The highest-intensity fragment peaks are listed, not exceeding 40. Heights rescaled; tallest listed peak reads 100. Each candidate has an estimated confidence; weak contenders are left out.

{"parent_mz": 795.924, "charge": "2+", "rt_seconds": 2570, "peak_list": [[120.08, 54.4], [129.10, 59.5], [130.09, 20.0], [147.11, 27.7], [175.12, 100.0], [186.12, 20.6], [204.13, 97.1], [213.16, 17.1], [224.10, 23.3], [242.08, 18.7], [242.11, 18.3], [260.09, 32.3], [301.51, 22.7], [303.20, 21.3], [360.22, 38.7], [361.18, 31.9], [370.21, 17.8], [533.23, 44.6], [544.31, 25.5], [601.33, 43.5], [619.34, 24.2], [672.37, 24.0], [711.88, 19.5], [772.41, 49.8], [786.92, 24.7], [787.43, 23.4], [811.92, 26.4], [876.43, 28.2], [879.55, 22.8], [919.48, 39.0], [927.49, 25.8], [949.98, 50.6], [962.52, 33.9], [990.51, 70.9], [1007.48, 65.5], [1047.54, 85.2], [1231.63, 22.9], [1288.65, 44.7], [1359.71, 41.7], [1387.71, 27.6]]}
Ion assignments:
ion	m/z
y1	147.11
y2	204.13
y3	303.20
y4	360.22
y6	544.31
y7	601.33
y8	672.37
b7	772.41
b8	919.48
b9	990.51
b10	1047.54
b12	1231.63
b13	1288.65
b14	1387.71
y1-H2O	129.10
y1-NH3	130.09
y2-H2O	186.12
y15-H2O	1359.71
a9	962.52
prec-H2O 2+	786.92
internal-GPS-H2O	224.10
internal-GPS	242.11
F immonium	120.08
Hits:
1. [Carbamidomethyl]-RPGGSFIFAGPSGVGK, probability 40%
2. another sequence or form, probability 60%

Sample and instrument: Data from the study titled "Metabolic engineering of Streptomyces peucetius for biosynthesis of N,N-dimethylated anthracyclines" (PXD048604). The analysed material came from Streptomyces peucetius subsp. caesius. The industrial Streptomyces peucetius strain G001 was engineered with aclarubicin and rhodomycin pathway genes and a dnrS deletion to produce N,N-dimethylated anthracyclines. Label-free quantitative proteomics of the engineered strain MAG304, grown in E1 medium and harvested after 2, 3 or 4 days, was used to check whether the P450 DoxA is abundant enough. Cleavage enzyme: trypsin. Recorded with HCD fragmentation (instrument: Q Exactive HF).